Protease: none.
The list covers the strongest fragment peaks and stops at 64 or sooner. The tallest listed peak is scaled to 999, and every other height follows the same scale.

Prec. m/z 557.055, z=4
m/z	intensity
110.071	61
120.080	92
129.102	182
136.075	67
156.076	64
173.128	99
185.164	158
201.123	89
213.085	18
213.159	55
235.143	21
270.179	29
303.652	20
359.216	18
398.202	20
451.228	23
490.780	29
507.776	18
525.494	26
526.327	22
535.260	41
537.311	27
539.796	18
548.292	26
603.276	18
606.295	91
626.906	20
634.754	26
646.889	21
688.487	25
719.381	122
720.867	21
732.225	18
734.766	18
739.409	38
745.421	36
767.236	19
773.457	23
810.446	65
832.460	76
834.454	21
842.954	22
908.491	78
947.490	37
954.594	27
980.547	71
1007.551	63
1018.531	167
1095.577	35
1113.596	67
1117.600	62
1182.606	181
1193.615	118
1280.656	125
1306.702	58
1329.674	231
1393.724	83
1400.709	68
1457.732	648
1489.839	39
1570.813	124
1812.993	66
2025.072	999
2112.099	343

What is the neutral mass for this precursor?
In daltons, 2224.191, from (m/z − 1.00728) × 4.

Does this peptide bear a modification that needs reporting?
No modification to report.

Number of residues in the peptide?
Its length is 19 residues.

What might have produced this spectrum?
ISPDKKYIYVADILAHEIH
Estimated confidence: 0.99

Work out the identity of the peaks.
y17 = 2025.072; y18 = 2112.099; y9 = 1018.531; y11 = 1280.656; y6 = 719.381; a2 = 173.128; y5 = 606.295; b2 = 201.123; b12 = 1393.724; b7 = 832.460; imm(Y) = 136.075; y15 = 1812.993; b14²⁺ = 810.446; y1 = 156.076; y10 = 1117.600; imm(H) = 110.071; y4 = 535.260; y8 = 947.490; internal PDKKYI = 745.421; a3 = 270.179; internal LAHE = 451.228; y14²⁺ = 842.954; y3 = 398.202; y5²⁺ = 303.652; internal PD = 213.085

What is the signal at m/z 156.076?
That peak, m/z 156.076, is y1: the last residue (H), charge 1+.

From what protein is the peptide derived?
Serum paraoxonase/arylesterase 2 (PON2, Q58DS7), residues 227 to 245.

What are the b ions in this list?
b2, b7, b12 and b14.

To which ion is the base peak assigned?
m/z 2025.072 is labelled y17, which refers to the last 17 residues (PDKKYIYVADILAHEIH), charge 1+.